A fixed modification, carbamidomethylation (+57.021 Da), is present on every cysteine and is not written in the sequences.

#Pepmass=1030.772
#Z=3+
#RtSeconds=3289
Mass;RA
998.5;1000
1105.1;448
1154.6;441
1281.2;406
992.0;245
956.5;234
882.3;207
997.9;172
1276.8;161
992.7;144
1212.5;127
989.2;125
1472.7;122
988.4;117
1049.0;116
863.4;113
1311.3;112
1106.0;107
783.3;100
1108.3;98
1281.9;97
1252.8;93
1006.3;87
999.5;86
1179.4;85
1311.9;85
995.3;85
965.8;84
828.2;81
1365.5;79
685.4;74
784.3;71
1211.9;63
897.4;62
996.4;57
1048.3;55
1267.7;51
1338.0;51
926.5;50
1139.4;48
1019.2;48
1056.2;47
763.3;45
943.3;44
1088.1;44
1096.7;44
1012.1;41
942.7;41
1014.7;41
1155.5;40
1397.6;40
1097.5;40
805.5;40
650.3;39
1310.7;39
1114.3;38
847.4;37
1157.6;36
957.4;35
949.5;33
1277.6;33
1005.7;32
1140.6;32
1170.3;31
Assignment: VCGHCQDS(ph)PFKEEAWALLVDES(ph)PQK (confidence 0.90)
Molecular formula: C127H194N34O48P2S2 | Calculated monoisotopic mass: 3089.2701 Da | Share of listed intensity explained: 60% | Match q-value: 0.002 | Protein: Uncharacterized protein C3orf62 homolog (Q9D9C7) | Measured neutral mass: 3089.294 Da | Residues whose order the peaks leave open: V1-E12, S22-Q24
Fragment matches: 685.4 y6-H3PO4, 763.3 b12 2+, 783.3 y6 or y13 2+, 828.2 b13 2+, 863.4 b14 2+, 882.3 y7, 897.4 y8-H3PO4, 942.7 b16-H3PO4 2+, 956.5 b15 2+, 992.0 b16 2+, 995.3 y8, 996.4 y8 iso1, 998.5 parent-H3PO4 3+, 1006.3 b8-H2O, 1048.3 b17 2+, 1056.2 b18-H3PO4 2+, 1105.1 b18 2+, 1108.3 y9, 1154.6 b19 2+, 1170.3 b10-H3PO4, 1179.4 y10, 1211.9 b20 2+, 1276.8 b21 2+, 1311.3 b22-H3PO4 2+, 1365.5 y11, 1472.7 b24 2+

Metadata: The biological source of the sample is Mus musculus. Sample conditions: run type: fraction series; material: testis; extract: phosphopeptides, SCX-IMAC enrichment; fraction: 9. Enzyme used for proteolysis: trypsin. Acquired on LTQ Orbitrap with CID. Fragment m/z values are accurate only to about 0.5.